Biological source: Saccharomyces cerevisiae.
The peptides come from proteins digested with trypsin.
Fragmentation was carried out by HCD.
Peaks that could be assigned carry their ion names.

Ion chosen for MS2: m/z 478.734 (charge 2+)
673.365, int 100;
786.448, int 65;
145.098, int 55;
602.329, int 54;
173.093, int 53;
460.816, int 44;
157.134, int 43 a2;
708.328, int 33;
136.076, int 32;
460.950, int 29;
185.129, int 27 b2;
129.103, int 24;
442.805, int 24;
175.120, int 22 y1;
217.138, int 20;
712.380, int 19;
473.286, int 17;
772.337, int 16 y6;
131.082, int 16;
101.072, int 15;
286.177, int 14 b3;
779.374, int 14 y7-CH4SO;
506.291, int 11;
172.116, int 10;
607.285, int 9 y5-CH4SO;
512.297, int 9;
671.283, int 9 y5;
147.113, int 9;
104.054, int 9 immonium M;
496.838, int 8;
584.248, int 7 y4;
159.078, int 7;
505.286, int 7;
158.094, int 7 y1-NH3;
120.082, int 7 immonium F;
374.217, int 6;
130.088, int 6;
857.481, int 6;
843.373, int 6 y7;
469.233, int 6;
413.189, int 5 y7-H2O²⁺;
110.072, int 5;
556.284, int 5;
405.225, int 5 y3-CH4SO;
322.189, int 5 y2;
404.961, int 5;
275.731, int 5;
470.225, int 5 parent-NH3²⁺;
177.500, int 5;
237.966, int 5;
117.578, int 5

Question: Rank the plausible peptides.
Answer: LATSDM[Oxidation]FR
Confidence: 0.99
Next best: n/a

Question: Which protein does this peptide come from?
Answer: 2-isopropylmalate synthase 2, mitochondrial (LEU9, Q12166), residues 156 to 163 (not unique: other genes encoding it, 1).

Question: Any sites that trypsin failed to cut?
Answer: No site was missed.

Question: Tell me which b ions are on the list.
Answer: b2 and b3.